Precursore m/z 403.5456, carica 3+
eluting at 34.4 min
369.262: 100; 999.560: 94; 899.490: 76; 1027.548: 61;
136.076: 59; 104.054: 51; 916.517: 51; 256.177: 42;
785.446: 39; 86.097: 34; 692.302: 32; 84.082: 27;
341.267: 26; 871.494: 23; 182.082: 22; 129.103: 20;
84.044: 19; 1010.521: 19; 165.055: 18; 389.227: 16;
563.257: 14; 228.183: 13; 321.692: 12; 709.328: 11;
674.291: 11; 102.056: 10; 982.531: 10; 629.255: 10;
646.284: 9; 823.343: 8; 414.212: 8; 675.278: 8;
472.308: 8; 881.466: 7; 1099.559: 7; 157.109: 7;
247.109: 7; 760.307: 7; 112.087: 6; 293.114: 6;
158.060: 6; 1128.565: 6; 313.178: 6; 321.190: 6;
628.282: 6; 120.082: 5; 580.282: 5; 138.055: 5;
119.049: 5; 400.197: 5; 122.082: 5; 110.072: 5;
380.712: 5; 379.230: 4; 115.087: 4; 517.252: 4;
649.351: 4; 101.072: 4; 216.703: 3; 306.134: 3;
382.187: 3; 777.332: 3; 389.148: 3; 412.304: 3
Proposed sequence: RVLMERNQY
Reliability: very high
Chemical formula: C51H85N17O15S
Calculated monoisotopic mass: 1207.6132 Da
Cleavages seen: 7 of 8
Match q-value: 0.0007
Measured neutral mass: 1207.615 Da
Order not shown by the fragments: R1-V2
Assignments:
182.082 y1
580.282 y4
709.328 y5
256.177 b2
369.262 b3
785.446 b6
899.490 b7
1027.548 b8
293.114 y2-NH3
563.257 y4-NH3
692.302 y5-NH3
823.343 y6-NH3
1010.521 b8-NH3
228.183 a2
341.267 a3
871.494 a7
999.560 a8
382.187 internal ERN-H2O
400.197 internal ERN
84.044 imm. E-H2O
86.097 imm. L/I
101.072 imm. Q
102.056 imm. E
104.054 imm. M
112.087 imm. R-NH3
136.076 imm. Y

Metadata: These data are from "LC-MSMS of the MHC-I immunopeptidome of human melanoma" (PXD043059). The sample under study is from Homo sapiens. Experimental condition: extract: MHC class I immunoprecipitated peptides. No protease was added before measurement. Measurements were performed with orbitrap as the instrument.